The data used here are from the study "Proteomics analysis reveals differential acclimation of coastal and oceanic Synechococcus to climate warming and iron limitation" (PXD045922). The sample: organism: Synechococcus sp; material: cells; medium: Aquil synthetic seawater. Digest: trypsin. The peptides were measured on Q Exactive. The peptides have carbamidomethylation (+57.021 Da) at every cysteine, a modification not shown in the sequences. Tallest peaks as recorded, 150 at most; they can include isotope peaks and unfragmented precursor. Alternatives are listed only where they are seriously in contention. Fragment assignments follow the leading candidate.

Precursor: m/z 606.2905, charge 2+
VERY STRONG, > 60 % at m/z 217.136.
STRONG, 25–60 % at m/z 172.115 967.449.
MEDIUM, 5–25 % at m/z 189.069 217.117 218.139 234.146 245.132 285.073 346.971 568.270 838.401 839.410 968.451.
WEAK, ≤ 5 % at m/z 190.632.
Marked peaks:
- y2-NH3, 217.117
- a2, 217.136
- a2 M+1, 218.139
- y2, 234.146
- b2, 245.132
- y5, 568.270
- y8, 838.401
- y8 M+1, 839.410
- y9, 967.449
- y9 M+1, 968.451
First choice: MIEGVNNGYSK (probable, 85%); or anything else (unlikely, 15%)
Theoretical neutral mass: 1210.5652 Da | Precursor error: +1.0 ppm | Share of listed intensity explained: 80% | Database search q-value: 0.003 | Neutral mass: 1210.566 Da | Cleavage: one end was not made by the enzyme | Order taken from the database: M1-I2, G4-N6, N7-Y9, S10-K11